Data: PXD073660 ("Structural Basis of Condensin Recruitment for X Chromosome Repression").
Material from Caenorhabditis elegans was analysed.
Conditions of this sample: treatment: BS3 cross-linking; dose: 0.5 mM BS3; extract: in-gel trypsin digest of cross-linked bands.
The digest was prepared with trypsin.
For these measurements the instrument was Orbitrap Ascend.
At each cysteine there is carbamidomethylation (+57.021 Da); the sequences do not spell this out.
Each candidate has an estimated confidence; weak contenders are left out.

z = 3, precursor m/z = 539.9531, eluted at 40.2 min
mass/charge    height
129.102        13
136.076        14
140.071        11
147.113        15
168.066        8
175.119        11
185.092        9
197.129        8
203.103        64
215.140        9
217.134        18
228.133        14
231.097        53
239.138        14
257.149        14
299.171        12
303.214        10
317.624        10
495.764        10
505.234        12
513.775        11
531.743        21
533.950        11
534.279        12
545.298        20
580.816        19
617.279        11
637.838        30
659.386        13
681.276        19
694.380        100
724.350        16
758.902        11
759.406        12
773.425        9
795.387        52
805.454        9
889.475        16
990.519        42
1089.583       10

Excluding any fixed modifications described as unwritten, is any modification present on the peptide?
No, nothing to report.

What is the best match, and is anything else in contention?
1) TELNAVTTELQDRK (confidence 0.99)

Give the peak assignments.
y1 147.113; y2 303.214; y5 659.386; y7 889.475; y8 990.519; y8++ 495.764; y9 1089.583; y9++ 545.298; y10++ 580.816; y11++ 637.838; y12++ 694.380; y13++ 758.902; b2 231.097; y1-H2O 129.102; a2 203.103; p-H2O+++ 533.950; p-NH3+++ 534.279; int LN 228.133; int LNA 299.171; y13++ 13C 759.406